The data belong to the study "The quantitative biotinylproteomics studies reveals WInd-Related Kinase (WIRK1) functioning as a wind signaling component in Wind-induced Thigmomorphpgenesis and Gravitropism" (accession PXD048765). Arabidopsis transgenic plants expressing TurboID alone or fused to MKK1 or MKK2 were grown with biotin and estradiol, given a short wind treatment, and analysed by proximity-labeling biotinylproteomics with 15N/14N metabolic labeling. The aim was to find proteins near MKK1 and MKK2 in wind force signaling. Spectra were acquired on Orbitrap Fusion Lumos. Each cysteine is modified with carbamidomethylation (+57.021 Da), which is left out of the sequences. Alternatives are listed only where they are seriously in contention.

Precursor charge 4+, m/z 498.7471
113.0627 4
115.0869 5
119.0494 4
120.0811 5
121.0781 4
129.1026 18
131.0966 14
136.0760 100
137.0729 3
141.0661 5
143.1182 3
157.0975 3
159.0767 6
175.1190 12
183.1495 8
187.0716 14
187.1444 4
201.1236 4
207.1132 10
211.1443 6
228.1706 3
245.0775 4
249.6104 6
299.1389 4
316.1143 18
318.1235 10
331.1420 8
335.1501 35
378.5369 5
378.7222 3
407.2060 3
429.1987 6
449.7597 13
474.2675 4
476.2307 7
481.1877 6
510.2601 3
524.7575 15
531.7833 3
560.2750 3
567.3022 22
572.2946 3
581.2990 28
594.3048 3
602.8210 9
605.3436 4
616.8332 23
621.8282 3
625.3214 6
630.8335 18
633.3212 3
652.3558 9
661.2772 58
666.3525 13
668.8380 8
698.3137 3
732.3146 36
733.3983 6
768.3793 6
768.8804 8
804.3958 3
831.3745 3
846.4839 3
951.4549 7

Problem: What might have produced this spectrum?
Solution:
1. ADELQKHEPLVAYYCR (99%)

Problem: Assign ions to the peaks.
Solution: 175.1190 y1; 335.1501 y2; 249.6104 y3++; 661.2772 y4; 331.1420 y4++; 732.3146 y5; 187.0716 b2; 316.1143 b3; 429.1987 b4; 951.4549 b8; 476.2307 b8++; 524.7575 b9++; 581.2990 b10++; 630.8335 b11++; 666.3525 b12++; 318.1235 y2-NH3; 481.1877 y3-NH3; 804.3958 b7-H2O; 572.2946 b10-H2O++; 621.8282 b11-H2O++; 159.0767 a2; 183.1495 PL-CO internal; 211.1443 PL internal; 245.0775 DE internal; 136.0760 Imm-Y

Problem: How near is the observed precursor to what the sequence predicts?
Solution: Calculated m/z 498.7466 implies an error of +1.1 ppm.

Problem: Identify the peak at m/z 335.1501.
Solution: m/z 335.1501 represents y2, namely the last 2 residues (CR), charge 1+.

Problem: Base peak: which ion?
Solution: For m/z 136.0760, the assignment is Imm-Y: the immonium ion of tyrosine.